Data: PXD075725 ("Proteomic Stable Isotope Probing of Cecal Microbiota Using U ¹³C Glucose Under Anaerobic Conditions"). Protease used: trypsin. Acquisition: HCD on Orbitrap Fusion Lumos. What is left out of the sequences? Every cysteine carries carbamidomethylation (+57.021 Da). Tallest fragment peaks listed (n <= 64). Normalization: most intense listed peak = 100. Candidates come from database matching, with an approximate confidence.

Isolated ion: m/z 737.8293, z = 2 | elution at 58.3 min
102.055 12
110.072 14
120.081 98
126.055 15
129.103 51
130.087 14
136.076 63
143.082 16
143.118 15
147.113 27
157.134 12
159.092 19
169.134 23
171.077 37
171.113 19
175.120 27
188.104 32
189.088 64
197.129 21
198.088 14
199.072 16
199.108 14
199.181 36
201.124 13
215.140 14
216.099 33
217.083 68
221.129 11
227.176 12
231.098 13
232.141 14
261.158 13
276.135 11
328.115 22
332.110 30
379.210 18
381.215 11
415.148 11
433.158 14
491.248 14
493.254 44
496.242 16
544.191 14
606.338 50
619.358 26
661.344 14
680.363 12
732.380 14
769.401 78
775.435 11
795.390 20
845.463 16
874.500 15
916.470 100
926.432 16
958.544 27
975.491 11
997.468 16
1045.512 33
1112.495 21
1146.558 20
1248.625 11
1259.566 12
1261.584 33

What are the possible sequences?
1. NTFDAMDAIDAYK (high)

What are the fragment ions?
y1 = 147.11 | y3 = 381.22 | y4 = 496.24 | y6 = 680.36 | y7 = 795.39 | y8 = 926.43 | y9 = 997.47 | y10 = 1112.50 | y11 = 1259.57 | b2 = 216.10 | y1-H2O = 129.10 | y1-NH3 = 130.09 | b2-H2O = 198.09 | b2-NH3 = 199.07 | a2 = 188.10 | F immonium = 120.08 | Y immonium = 136.08

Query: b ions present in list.
b2.